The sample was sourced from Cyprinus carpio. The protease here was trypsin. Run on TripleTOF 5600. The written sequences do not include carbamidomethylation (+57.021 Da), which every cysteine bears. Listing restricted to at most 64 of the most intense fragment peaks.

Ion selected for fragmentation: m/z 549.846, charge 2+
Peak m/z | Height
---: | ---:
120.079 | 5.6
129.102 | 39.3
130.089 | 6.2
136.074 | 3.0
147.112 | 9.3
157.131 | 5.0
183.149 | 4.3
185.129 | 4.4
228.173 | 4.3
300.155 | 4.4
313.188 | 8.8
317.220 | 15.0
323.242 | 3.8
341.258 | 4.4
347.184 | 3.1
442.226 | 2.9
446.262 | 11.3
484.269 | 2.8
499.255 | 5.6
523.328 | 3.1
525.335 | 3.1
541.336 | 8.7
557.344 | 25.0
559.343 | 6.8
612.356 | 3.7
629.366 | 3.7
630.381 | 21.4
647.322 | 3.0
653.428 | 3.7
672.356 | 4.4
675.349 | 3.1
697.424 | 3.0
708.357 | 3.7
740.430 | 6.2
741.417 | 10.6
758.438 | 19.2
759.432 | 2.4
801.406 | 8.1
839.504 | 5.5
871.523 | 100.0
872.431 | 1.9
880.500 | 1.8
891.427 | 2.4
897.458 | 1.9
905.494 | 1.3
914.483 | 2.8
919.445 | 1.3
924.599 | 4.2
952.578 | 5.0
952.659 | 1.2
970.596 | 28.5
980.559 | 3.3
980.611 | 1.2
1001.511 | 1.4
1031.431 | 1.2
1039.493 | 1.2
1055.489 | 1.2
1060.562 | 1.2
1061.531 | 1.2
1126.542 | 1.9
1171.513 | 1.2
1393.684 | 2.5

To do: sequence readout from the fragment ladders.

Precursor: m/z 549.846; charge: 2+; neutral mass: 1097.677 Da.

y series | from C-terminus | start H2O + H+ (19.018):
y1 147.112: +128.094 = K
y3 317.220: +170.108 = a mass that would fit A + V, or G + L/I
y4 446.262: +129.042 = E
y5 559.343: +113.081 = L/I
y6 630.381: +71.038 = A
y7 758.438: +128.057 = Q
y8 871.523: +113.085 = L/I
y9 970.596: +99.073 = V
Intact peptide (MH+) less the final y ion: 128.09 = K

b ladder, starting at 1.007 for a proton, read from the N-terminus:
b2 228.173: +227.166 = a mass that would fit K + V
b3 341.258: +113.085 = L/I
b? 653.428: +312.170 = a gap, not read here
b? 839.504: +186.076 = a mass that would fit W, or A + D, or E + G
b? 952.578: +113.074 = L/I
Gap between the last b ion and the whole peptide (MH+, less water): 128.10 = K

From b 839.504, y 317.220 and the neutral mass: 57.03 = G

Answer: the peptide is KVLQALEGLK, with calculated mass 1097.681 Da. The mass differences alone cannot distinguish L from I.

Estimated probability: 99%
Interpreted peaks: 129.102 y1-H2O+, 130.089 y1-NH3+, 147.112 y1+, 185.129 int. AL, 228.173 b2+, 300.155 int. LEG, 313.188 int. LQA, 317.220 y3+, 323.242 b3-H2O+, 341.258 b3+, 442.226 int. QALE, 446.262 y4+, 523.328 b5-NH3+, 541.336 prec-NH3++, 559.343 y5+, 630.381 y6+, 653.428 b6+, 740.430 y7-H2O+, 741.417 y7-NH3+, 758.438 y7+, 839.504 b8+, 871.523 y8+, 952.578 b9+, 970.596 y9+